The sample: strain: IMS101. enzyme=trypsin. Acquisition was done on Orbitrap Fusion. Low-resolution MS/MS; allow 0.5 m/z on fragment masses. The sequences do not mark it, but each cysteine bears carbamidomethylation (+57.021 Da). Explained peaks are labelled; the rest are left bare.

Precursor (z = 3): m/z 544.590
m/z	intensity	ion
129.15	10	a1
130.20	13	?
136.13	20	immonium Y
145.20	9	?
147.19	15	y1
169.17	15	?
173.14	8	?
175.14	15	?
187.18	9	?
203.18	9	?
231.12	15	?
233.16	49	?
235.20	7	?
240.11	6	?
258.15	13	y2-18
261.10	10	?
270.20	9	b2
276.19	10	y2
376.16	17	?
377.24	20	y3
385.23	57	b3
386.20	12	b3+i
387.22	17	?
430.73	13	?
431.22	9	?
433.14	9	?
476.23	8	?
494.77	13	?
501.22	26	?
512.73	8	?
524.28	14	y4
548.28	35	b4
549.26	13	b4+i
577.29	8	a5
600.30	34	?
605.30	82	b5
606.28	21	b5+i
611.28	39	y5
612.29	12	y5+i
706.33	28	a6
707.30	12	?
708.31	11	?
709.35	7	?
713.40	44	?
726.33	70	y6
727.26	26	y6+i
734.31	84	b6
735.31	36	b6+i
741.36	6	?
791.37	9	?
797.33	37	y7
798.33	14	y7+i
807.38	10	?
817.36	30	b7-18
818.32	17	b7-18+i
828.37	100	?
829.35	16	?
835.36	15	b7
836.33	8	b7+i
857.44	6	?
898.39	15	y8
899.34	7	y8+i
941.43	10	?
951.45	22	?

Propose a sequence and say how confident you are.
RLDYGETADSFTEK
Confidence: secure

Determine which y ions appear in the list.
y1, y2, y3, y4, y5, y6, y7 and y8.